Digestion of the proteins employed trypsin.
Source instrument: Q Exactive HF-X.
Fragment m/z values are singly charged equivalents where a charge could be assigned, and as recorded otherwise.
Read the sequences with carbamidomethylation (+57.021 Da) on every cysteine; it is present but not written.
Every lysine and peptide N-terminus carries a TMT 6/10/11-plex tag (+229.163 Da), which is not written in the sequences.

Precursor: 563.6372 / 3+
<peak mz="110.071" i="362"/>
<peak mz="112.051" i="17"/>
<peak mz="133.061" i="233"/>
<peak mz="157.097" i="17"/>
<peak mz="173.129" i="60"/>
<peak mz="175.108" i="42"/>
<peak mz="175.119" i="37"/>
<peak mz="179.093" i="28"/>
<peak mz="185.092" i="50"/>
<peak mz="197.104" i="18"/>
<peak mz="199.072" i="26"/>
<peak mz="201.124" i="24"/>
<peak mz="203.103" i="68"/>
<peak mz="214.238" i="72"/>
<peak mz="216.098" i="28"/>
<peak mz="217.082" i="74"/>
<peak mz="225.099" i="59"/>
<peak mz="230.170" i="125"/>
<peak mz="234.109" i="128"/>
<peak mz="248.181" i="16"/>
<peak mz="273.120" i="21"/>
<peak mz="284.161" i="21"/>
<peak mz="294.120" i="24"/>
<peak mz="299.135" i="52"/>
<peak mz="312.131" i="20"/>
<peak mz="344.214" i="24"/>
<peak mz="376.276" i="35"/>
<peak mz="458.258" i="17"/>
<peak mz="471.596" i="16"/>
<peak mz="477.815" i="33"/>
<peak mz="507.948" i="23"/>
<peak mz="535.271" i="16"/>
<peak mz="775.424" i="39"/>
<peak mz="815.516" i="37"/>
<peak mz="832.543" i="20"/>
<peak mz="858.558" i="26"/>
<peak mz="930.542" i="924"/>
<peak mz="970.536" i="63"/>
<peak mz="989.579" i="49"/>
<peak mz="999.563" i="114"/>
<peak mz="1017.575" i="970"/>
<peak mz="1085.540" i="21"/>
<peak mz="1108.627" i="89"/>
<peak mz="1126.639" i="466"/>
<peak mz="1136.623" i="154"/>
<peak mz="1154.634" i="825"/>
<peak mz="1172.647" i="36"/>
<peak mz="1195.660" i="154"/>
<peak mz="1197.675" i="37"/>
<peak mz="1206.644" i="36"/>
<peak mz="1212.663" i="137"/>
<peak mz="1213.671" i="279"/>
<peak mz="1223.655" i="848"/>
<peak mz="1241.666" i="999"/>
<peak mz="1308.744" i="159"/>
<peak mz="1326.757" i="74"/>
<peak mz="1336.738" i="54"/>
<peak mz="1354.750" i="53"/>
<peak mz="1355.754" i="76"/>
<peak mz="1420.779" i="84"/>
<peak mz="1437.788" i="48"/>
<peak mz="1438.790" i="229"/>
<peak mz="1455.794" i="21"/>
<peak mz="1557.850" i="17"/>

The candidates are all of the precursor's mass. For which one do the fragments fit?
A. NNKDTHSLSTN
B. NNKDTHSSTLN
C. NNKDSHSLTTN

Answer: C

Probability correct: 0.99
Fragment matches: imm H 110.07, y1 133.06, internal SL-28 173.13, internal TT-28 175.11, internal TT-18 185.09, internal SH-28 197.10, internal SL 201.12, internal TT 203.10, y2-18 216.10, y2-17 217.08, internal SH 225.10, whole tag 230.17, y2 234.11, internal SHS-18 294.12, internal SHS 312.13, b1 344.21, b2 458.26, y5 535.27, b3 815.52, b4 930.54, a5 989.58, b5-18 999.56, b5 1017.58, a6 1126.64, b6-18 1136.62, b6 1154.63, a7 1213.67, b7-18 1223.66, b7 1241.67, a8 1326.76, b8-18 1336.74, b8 1354.75, b8+i 1355.75, b9-18 1437.79, b9 1455.79